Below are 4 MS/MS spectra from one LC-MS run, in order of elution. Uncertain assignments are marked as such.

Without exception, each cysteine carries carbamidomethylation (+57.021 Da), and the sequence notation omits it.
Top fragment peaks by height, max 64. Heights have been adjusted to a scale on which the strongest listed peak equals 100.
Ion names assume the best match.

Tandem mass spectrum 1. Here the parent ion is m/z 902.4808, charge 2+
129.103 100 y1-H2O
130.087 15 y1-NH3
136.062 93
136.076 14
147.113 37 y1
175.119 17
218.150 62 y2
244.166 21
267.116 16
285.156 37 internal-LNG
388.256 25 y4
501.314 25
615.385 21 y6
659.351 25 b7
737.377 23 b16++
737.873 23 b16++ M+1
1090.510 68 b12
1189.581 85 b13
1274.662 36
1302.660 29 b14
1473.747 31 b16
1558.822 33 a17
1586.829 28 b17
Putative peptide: GSSLASRASSGEVLNGLAK
Confidence: 90%
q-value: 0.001

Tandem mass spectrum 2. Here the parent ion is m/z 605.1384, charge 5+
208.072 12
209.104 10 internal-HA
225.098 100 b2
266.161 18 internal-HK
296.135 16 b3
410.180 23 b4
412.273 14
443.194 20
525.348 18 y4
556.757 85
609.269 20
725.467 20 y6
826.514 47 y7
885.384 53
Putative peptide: SHANIGTIGHVDHGKTTLTAAITTVLHKK
Confidence: 90%
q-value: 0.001

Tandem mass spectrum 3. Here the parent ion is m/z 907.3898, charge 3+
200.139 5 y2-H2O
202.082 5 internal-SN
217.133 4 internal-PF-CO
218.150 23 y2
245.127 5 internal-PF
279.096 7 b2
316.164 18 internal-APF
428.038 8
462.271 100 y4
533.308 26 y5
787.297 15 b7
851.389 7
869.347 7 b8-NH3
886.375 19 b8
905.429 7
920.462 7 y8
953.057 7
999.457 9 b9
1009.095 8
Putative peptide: YDAANHDVISNAS(+79.97)CTTNCLAPFAK
Confidence: 35%
Not ruled out: YDAANHDVIS(+79.97)NASCTTNCLAPFAK (confidence 25%); YDAANHDVISNASCT(+79.97)TNCLAPFAK (confidence 15%); YDAANHDVISNASCTT(+79.97)NCLAPFAK (confidence 10%)

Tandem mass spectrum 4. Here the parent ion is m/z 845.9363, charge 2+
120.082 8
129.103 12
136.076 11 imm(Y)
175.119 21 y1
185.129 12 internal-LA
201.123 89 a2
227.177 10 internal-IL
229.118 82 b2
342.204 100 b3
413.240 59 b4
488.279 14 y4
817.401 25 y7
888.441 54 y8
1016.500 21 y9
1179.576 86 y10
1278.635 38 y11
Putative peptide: DILAVYQAAEEAIER
Confidence: 99%
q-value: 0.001

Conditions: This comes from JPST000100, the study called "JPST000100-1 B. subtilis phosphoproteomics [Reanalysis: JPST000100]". Source organism: Bacillus subtilis. The protease used was trypsin. Source instrument: TripleTOF 5600.